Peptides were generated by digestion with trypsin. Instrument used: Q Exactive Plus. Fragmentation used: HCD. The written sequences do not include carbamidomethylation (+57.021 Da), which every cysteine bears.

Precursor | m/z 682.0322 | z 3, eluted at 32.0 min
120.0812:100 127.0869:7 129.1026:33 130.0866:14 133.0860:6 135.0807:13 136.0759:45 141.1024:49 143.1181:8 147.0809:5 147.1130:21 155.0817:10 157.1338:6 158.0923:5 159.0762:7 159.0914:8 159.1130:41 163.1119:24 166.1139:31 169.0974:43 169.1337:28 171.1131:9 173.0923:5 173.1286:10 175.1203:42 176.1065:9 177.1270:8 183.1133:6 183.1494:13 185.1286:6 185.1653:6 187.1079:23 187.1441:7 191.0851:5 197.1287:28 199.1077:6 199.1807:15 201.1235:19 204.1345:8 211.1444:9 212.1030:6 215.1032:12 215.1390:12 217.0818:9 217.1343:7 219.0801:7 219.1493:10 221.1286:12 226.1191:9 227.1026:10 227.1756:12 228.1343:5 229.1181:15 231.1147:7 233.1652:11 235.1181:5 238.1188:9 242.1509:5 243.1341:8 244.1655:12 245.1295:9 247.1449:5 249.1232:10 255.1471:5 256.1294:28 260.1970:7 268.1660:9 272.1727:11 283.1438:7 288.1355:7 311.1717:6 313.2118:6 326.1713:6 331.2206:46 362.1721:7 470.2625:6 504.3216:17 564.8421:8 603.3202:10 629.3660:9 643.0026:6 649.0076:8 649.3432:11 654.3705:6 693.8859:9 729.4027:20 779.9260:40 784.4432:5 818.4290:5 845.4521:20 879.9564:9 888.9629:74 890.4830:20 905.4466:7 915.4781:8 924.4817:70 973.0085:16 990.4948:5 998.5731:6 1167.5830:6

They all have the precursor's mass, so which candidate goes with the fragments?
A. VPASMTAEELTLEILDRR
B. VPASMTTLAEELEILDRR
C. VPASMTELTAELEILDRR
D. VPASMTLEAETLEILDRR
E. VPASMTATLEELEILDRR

A - VPASMTAEELTLEILDRR. Match counts for b and y ions: 14 for A, 11 for B, 11 for C, 11 for D and 12 for E.

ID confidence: very strong
Labelled peaks: y(1)-NH3 at 158.0923; y(2)++ at 166.1139; a(2) at 169.1337; y(1) at 175.1203; b(2) at 197.1287; PAS-H2O internal at 238.1188; PAS internal at 256.1294; b(3) at 268.1660; y(2)-H2O at 313.2118; y(2) at 331.2206; y(9)++ at 564.8421; y(10)++ at 629.3660; y(17)+++ at 649.0076; y(17)+++ isotope at 649.3432; y(11)++ at 693.8859; y(12)++ at 729.4027; y(13)++ at 779.9260; y(14)++ at 845.4521; y(15)-H2O++ at 879.9564; y(15)++ at 888.9629; y(16)-H2O++ at 915.4781; y(16)++ at 924.4817; y(17)++ at 973.0085; y(8)-NH3 at 998.5731